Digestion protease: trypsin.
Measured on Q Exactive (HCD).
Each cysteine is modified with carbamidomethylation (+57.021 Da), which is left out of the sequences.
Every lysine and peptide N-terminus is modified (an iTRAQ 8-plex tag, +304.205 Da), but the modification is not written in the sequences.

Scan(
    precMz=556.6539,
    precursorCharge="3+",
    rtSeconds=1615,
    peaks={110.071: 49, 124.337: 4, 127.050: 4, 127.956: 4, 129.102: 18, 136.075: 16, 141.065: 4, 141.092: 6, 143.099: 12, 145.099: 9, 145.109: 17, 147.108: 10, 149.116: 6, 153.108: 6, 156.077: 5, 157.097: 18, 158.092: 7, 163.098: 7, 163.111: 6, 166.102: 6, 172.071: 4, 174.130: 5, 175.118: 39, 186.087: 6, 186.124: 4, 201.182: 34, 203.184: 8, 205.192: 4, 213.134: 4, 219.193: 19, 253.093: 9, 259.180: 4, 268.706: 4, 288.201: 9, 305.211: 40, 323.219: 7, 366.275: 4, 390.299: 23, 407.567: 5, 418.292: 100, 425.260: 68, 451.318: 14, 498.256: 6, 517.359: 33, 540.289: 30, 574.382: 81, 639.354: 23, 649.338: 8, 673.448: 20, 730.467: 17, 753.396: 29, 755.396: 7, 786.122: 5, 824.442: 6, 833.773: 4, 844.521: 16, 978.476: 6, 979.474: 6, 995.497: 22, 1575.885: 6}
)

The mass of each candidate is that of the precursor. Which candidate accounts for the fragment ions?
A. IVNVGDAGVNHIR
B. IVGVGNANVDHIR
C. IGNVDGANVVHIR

It is B, IVGVGNANVDHIR.

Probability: 0.99
Ions assigned:
175.12 y1
288.20 y2
425.26 y3
213.13 y3 2+
540.29 y4
639.35 y5
753.40 y6
824.44 y7
995.50 y9
498.26 y9 2+
418.29 b1
517.36 b2
574.38 b3
673.45 b4
730.47 b5
844.52 b6
158.09 y1-NH3
978.48 y9-NH3
390.30 a1
129.10 internal-VG-CO
157.10 internal-VG
172.07 internal-GN
186.09 internal-NA
253.09 internal-DH
110.07 immonium H
305.21 intact tag
979.47 y9-NH3 13C